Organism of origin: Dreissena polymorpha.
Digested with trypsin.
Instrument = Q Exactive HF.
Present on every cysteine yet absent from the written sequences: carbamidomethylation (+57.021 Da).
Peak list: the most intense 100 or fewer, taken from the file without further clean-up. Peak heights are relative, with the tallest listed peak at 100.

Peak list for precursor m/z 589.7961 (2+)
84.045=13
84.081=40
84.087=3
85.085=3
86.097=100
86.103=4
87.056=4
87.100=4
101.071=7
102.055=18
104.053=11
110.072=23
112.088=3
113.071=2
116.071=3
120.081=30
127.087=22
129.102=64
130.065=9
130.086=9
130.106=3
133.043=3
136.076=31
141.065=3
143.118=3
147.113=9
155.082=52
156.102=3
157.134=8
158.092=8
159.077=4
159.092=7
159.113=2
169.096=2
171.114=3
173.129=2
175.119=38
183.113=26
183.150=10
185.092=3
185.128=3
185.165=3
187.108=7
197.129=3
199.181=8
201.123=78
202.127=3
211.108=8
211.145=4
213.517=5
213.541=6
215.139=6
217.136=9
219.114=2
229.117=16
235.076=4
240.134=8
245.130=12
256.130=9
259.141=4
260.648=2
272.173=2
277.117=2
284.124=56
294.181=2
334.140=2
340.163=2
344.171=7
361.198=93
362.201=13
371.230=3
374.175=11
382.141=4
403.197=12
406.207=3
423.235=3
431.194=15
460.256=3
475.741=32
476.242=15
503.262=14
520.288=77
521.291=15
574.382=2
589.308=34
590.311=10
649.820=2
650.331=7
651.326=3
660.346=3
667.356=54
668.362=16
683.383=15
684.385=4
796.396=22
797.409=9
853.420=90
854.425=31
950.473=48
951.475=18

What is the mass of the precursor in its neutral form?
Result 1177.578 Da; calc: (m/z − 1.00728) × 2.

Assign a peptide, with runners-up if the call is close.
EVPGEFPFTR (99%)

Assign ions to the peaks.
y1: 175.12
y3: 423.24
y4: 520.29
y5: 667.36
y6: 796.40
y7: 853.42
y8: 950.47
y8 2+: 475.74
b2: 229.12
y1-NH3: 158.09
y2-NH3: 259.14
y3-NH3: 406.21
y4-NH3: 503.26
y5-NH3: 650.33
b2-H2O: 211.11
a1: 102.06
a2: 201.12
PGE internal: 284.12
GEF internal: 334.14
PGEF internal: 431.19
Imm-E-H2O: 84.05
Imm-R-NH3: 112.09
Imm-F: 120.08
a2 isotope: 202.13
y8 2+ isotope: 476.24
y4 isotope: 521.29
y5 isotope: 668.36
y7 isotope: 854.43
y8 isotope: 951.48

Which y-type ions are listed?
y1, y3, y4, y5, y6, y7 and y8.

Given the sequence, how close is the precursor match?
The calculated m/z comes out at 589.7957, for an error of +0.7 ppm.